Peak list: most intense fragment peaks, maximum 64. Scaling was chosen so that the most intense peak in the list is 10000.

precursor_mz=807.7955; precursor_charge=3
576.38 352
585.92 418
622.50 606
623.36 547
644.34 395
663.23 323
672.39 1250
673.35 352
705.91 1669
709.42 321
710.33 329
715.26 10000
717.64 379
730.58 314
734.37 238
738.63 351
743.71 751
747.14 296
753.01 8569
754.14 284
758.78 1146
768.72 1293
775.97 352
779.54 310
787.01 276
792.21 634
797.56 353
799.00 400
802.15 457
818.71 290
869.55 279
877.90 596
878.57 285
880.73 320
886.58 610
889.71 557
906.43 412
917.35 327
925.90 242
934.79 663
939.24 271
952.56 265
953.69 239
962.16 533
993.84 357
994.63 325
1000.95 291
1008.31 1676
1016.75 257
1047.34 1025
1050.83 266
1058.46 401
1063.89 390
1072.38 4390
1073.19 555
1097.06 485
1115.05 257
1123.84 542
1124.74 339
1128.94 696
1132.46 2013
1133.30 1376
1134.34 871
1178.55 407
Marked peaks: y(9) (1178.55) | y(10)²⁺ (768.72) | y(15)²⁺ (1047.34) | b(4) (644.34) | b(6) (886.58) | b(13)²⁺ (1008.31) | b(13)³⁺ (672.39) | b(14)²⁺ (1072.38) | b(14)³⁺ (715.26) | b(15)³⁺ (753.01)
Sequence: [TMT6plex]-VSVEIEK[TMT6plex]PREELFQLF [99%]
PTMs: a TMT 6/10/11-plex tag on the N-terminus and a TMT 6/10/11-plex tag on K7
Molecular formula: C107[13C]8H183N23[15N]2O31
Calculated monoisotopic mass: 2420.3721 Da
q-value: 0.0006
Precursor neutral mass: 2420.365 Da
Termini: one end was not made by the enzyme
Order not shown by the fragments: S2-E4, I5-E6, P8-F13

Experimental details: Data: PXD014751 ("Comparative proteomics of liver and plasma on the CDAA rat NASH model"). Species: Rattus norvegicus. Experimental condition: strain: Han Wistar (RjHan:WI); time: 12 weeks on diet; diet: CDAA and CSAA animals mixed in one TMT plex. The proteins had been digested by trypsin. The measurements used Orbitrap Fusion Lumos as the mass spectrometer and CID for fragmentation. Fragment masses are of low resolution, good to about 0.5 m/z.